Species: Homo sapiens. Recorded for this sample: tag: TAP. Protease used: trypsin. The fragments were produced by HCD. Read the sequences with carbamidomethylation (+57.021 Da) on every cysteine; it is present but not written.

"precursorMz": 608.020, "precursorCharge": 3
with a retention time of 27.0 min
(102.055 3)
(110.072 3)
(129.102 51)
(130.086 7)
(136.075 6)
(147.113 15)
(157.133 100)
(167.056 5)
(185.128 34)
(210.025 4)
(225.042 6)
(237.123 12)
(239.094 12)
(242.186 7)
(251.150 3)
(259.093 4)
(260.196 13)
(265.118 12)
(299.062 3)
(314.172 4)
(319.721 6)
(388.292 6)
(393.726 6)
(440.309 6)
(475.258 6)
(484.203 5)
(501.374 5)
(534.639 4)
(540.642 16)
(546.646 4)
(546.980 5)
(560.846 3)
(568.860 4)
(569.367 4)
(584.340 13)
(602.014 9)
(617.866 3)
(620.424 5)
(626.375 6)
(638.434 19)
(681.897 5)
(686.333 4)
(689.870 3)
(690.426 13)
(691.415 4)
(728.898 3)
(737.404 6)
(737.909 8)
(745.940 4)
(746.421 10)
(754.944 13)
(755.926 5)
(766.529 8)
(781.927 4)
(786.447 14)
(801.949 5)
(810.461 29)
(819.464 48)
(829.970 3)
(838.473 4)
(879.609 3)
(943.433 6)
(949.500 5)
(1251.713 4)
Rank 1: AIEEKDQEIKHLKLK
Conf.: very high, 99%
Modified residues: none; Elemental formula: C81H140N22O25; Theoretical neutral mass: 1821.0360 Da; Matched intensity: 72%; Bonds covered: 13 of 14; Source protein: Mitogen-activated protein kinase kinase kinase 5 (MAP3K5, Q99683); Location: 1273-1287; Precursor neutral mass: 1821.038 Da
Assignments: [(157.133, "a(2)"), (129.102, "y(1)-H2O"), (819.464, "y(13) 2+"), (185.128, "b(2)"), (810.461, "y(13)-H2O 2+"), (638.434, "y(5)"), (147.113, "y(1)"), (260.196, "y(2)"), (754.944, "y(12) 2+"), (690.426, "y(11) 2+"), (584.340, "y(14) 3+"), (602.014, "prec-H2O 3+"), (766.529, "y(6)"), (242.186, "y(2)-H2O"), (130.086, "y(1)-NH3"), (626.375, "y(10) 2+"), (388.292, "y(3)"), (440.309, "y(7) 2+"), (943.433, "b(8)"), (319.721, "y(5) 2+"), (546.980, "y(13) 3+ iso1"), (501.374, "y(4)"), (686.333, "b(6)"), (314.172, "b(3)"), (838.473, "b(14) 2+"), (745.940, "y(12)-H2O 2+"), (781.927, "b(13) 2+"), (546.646, "y(13) 3+"), (259.093, "int EE"), (569.367, "y(9) 2+ iso1"), (568.860, "y(9) 2+"), (102.055, "imm(E)"), (617.866, "y(10)-NH3 2+"), (879.609, "y(7)"), (251.150, "int HL"), (110.072, "imm(H)")]